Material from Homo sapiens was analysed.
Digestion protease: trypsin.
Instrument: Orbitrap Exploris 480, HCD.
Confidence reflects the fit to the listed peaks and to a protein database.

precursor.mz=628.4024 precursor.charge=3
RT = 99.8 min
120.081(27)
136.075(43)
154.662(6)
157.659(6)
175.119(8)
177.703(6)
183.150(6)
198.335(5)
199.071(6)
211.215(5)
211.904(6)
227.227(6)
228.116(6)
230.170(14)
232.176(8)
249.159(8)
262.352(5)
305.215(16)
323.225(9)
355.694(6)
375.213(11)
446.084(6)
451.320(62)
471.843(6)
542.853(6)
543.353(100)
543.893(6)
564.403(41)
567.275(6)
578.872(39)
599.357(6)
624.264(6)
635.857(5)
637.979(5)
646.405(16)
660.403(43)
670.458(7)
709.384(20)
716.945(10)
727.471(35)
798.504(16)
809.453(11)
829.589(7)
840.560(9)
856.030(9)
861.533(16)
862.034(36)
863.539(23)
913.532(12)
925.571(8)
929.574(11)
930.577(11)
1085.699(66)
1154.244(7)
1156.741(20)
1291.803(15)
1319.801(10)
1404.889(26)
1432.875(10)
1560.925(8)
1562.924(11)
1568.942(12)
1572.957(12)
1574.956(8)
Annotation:
451.320	y1 +K[+304.2071]
564.403	y2 +L
727.471	y3 +Y
798.504	y4 +A
913.532	y5 +D
1085.699	b7
543.353	b7²⁺
1156.741	b8 +A
578.872	b8²⁺
1319.801	b9 +Y
660.403	b9²⁺
1432.875	b10 +L
716.945	b10²⁺
1291.803	y9-H2O
646.405	y9-H2O²⁺
1404.889	y10-H2O
670.458	b3-NH3
840.560	b5-NH3
136.075	imm. Y
305.215	whole tag
Leading candidate: [+304.2071]-RILGLLDAYLK[+304.2071] (prob. 98%)
Modified residues: a TMTpro tag on the N-terminus and a TMTpro tag on K11 | Calculated mass: 1882.1901 Da | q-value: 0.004 | Taxon: Homo sapiens | Order not shown by the fragments: R1-L6